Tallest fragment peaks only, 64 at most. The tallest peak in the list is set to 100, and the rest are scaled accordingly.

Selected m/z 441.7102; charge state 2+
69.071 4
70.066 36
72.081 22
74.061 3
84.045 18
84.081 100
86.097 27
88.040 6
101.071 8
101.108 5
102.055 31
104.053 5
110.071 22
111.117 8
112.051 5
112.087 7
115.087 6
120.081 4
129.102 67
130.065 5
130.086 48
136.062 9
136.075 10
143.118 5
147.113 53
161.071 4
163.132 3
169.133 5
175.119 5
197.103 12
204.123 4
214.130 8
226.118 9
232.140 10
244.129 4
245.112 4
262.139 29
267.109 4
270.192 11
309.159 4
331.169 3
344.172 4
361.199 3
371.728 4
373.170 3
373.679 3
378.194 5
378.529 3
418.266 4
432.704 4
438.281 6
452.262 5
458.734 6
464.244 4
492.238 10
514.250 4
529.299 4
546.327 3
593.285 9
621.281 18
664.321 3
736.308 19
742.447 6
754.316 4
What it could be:
1. GRFMEDK, high
Elemental formula: C37H59N11O12S
Calculated mass: 881.4065 Da
Intensity explained: 62%
Bond coverage: 5 of 6
Protein: TonB-dependent receptor (CCNA_00210, A0A0H3C4Q2)
Protein positions: 473-479
Annotation: 84.045 is imm(E-H2O) | 84.081 is imm(K-NH3) | 88.040 is imm(D) | 101.108 is imm(K) | 102.055 is imm(E) | 104.053 is imm(M) | 112.087 is imm(R-NH3) | 120.081 is imm(F) | 129.102 is y(1)-H2O | 130.086 is y(1)-NH3 | 147.113 is y(1) | 197.103 is b(2)-NH3 | 214.130 is b(2) | 244.129 is y(2)-H2O | 245.112 is y(2)-NH3 | 262.139 is y(2) | 344.172 is b(3)-NH3 | 361.199 is b(3) | 373.170 is y(3)-H2O | 432.704 is p-H2O++ | 464.244 is a(4) | 492.238 is b(4) | 593.285 is a(5) | 621.281 is b(5) | 736.308 is b(6)
Probable co-eluting peptide: KSVHEPVQTGLK (3+, m/z 441.59): 418.266 is y(4) | 452.262 is b(4) | 546.327 is y(5) | 742.447 is y(7)

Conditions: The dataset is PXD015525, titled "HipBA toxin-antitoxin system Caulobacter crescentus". Origin (species): Caulobacter vibrioides NA1000. Recorded for this sample: strain: NA1000; material: cells; genotype: wild type; time: exponential phase; medium: PYE; extract: SCX fraction, IMAC phosphopeptide enrichment. Proteolysis was carried out with trypsin. Instrument and fragmentation method: Q Exactive, HCD.